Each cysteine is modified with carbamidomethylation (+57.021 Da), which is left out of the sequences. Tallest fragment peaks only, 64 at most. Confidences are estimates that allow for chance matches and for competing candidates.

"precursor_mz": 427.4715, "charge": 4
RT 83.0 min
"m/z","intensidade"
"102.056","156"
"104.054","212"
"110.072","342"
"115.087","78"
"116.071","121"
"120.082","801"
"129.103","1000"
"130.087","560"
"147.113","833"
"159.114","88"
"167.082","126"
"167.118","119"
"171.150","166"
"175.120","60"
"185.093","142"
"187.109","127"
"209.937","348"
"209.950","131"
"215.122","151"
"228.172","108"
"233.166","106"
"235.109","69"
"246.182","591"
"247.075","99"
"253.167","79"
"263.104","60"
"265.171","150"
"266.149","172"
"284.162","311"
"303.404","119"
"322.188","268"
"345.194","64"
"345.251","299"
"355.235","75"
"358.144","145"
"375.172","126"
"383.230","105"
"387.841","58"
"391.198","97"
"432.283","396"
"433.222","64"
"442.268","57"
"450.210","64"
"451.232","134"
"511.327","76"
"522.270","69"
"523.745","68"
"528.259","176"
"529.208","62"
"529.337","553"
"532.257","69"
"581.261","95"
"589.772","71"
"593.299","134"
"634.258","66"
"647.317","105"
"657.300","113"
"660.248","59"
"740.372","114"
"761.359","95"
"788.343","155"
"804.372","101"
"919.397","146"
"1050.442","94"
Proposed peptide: KMDFEHKFDPSVVK
Reliability: 99%
Modified residues: none; Theoretical neutral mass: 1705.8498 Da; Mass error: +4.2 ppm; Explained intensity: 73%; Backbone bonds with an ion: 8 of 13; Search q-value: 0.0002; Species: Drosophila melanogaster; Order taken from the database: K1-D3, F4-H6, K7-F8
Fragment matches: 102.056 -> imm. E | 104.054 -> imm. M | 110.072 -> imm. H | 120.082 -> imm. F | 129.103 -> y1-H2O | 130.087 -> y1-NH3 | 147.113 -> y1 | 159.114 -> internal-SV-CO | 167.082 -> internal-PS-H2O | 185.093 -> internal-PS | 187.109 -> internal-SV | 228.172 -> y2-H2O | 235.109 -> internal-DF-CO | 246.182 -> y2 | 247.075 -> internal-MD | 263.104 -> internal-DF | 265.171 -> y5++ | 266.149 -> internal-PSV-H2O | 284.162 -> internal-PSV | 345.251 -> y3 | 358.144 -> b3-NH3 | 375.172 -> b3 | 383.230 -> internal-PSVV | 391.198 -> internal-KFD | 432.283 -> y4 | 450.210 -> b7-NH3++ | 511.327 -> y5-H2O | 523.745 -> b8-NH3++ | 528.259 -> internal-HKFD | 529.208 -> internal-DFEH | 529.337 -> y5 | 532.257 -> b8++ | 581.261 -> b9-NH3++ | 589.772 -> b9++ | 634.258 -> b5-NH3 | 788.343 -> b6

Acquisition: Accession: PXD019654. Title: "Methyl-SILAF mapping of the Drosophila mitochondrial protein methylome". Derived from Drosophila melanogaster. Enzyme: trypsin. Method used for fragmentation: HCD.